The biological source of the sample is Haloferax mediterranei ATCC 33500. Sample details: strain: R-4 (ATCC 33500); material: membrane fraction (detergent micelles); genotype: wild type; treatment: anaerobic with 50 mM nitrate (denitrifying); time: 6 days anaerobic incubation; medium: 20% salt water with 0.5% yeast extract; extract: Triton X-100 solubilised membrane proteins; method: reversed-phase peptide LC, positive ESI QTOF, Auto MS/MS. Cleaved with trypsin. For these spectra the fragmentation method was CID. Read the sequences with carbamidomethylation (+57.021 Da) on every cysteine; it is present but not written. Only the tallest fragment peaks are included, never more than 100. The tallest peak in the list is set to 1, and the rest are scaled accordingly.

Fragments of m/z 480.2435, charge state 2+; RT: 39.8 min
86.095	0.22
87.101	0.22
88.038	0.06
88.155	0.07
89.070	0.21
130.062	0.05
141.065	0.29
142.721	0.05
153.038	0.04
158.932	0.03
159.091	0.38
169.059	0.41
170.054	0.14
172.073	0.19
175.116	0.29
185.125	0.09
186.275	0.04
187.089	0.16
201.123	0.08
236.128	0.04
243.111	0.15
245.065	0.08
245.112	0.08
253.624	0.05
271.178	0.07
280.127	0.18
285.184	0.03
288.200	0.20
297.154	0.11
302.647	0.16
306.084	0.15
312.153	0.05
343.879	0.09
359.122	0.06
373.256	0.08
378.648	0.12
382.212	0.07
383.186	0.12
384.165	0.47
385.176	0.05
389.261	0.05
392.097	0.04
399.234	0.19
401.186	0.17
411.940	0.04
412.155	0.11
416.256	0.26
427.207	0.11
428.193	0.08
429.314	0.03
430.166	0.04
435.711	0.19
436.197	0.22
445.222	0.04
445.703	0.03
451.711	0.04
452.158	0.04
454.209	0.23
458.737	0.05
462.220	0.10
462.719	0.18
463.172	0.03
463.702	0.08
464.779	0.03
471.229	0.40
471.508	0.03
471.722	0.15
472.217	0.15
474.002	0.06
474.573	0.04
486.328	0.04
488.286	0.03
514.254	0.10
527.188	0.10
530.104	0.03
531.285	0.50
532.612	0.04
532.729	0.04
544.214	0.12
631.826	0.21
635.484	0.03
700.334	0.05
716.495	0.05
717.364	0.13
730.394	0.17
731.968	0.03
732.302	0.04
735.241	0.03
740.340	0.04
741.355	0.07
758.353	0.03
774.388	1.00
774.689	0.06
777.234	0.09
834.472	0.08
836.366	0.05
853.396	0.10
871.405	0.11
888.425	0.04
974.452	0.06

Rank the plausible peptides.
ANGWDQLR (prob. 90%)

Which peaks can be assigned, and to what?
86.095: immonium L/I, 88.038: immonium D, 159.091: immonium W, 169.059: b2-NH3, 175.116: y1, 243.111: b3, 271.178: y2-NH3, 288.200: y2, 399.234: y3-NH3, 412.155: b4-NH3, 416.256: y3, 430.166: int(WDQ), 435.711: y7-H2O^2+, 436.197: y7-NH3^2+, 471.229: prec-H2O^2+, 471.722: prec-NH3^2+, 514.254: y4-NH3, 527.188: b5-NH3, 531.285: y4, 544.214: b5, 700.334: y5-NH3, 717.364: y5, 774.388: y6, 871.405: y7-NH3, 888.425: y7

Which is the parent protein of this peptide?
Dipeptide/oligopeptide/nickel ABC transporter periplasmic substrate-binding protein (C439_05115, M0J317), residues 523 to 530; the same sequence is also encoded elsewhere (other genes: 1).

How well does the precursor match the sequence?
The calculated m/z comes out at 480.2383, for an error of +10.8 ppm.

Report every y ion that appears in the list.
y1, y2, y3, y4, y5, y6 and y7.